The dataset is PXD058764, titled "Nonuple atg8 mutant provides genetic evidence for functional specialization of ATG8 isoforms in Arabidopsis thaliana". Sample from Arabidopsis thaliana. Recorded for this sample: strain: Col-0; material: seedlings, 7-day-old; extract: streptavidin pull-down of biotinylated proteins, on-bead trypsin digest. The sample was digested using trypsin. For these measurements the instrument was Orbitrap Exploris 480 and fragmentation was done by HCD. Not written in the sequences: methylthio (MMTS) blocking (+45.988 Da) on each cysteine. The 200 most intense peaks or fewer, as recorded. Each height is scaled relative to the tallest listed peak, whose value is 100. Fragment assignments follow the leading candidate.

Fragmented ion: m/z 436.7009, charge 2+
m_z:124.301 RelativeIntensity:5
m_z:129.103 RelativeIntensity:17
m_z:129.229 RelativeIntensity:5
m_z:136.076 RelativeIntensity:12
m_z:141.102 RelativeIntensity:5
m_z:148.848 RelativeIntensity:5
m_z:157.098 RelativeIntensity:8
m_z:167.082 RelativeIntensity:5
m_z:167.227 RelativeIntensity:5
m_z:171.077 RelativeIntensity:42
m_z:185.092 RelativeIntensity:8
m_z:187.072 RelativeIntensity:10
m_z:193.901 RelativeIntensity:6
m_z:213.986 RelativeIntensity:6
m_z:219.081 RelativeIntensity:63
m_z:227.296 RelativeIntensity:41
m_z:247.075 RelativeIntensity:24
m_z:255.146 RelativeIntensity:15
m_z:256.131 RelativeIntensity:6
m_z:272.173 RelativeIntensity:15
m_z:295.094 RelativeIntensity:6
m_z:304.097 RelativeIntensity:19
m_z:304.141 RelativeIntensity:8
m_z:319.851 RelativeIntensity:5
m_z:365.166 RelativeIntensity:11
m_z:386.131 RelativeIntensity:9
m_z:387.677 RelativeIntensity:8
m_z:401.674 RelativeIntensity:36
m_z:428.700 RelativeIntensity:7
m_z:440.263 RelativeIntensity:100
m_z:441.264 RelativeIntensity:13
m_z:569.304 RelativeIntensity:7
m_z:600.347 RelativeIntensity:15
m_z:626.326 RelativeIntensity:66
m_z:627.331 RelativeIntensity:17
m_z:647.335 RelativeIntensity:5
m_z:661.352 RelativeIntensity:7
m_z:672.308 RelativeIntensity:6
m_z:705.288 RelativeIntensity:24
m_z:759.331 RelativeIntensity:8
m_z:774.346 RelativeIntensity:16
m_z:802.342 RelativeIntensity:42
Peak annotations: y2 (272.17); y4 (440.26); y5 (569.30); y6 (626.33); b2 (247.08); b3 (304.10); y2-NH3 (255.15); a2 (219.08); int GE (187.07); y4 isotope (441.26); y6 isotope (627.33)
Peptide: DMGEPAPR
Match probability: 0.99
Molecular formula: C35H57N11O13S; Calculated monoisotopic mass: 871.3858 Da; Precursor error: +1.7 ppm; Intensity explained: 47%; Bonds covered: 4 of 7; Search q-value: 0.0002; Precursor neutral mass: 871.387 Da; Order not shown by the fragments: D1-M2, P5-A6, P7-R8